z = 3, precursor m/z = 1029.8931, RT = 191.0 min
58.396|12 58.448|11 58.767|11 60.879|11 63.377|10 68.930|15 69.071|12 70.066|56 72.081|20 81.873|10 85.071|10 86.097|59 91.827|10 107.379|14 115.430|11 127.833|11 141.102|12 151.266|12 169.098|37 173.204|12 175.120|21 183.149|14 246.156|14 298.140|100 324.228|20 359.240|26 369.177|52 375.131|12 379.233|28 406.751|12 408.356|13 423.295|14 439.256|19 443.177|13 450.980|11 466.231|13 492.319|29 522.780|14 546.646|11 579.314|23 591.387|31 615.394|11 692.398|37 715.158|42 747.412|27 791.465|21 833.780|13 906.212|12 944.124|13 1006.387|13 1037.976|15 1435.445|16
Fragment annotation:
175.120 → y1
246.156 → y2
359.240 → y3
747.412 → y7
522.780 → y10 2+
298.140 → b3
369.177 → b4
466.231 → b5
579.314 → b6
692.398 → b7
791.465 → b8
141.102 → internal AP-CO
169.098 → internal AP
324.228 → internal PLI
379.233 → internal PAPL
423.295 → internal PLIV
439.256 → internal PLLD
492.319 → internal PAPLI
591.387 → internal PAPLIV
70.066 → immonium P
72.081 → immonium V
86.097 → immonium L/I
Leading candidate: [+42.0106]-SAPAPLIVC[+57.0215]IGNPLLDITVGPAEGPAYLAR
How sure: 0.90
Also possible: n/a
Modified residues: acetylation on the N-terminus and carbamidomethylation on C9; Formula: C140H227N35O41S; Matched intensity: 63%; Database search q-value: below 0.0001; Source protein: Adenosine kinase (CNAG_06489, J9W3F0); Species: Cryptococcus neoformans; Neutral mass: 3086.657 Da; Residues whose order the peaks leave open: S1-P3, C9-G20, P21-E23, G24-Y27

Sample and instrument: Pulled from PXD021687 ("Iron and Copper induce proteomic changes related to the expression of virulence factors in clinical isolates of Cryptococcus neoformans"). The sample was obtained from Cryptococcus neoformans VNI. Cleaved with trypsin. What were the spectra measured on? Q Exactive HF.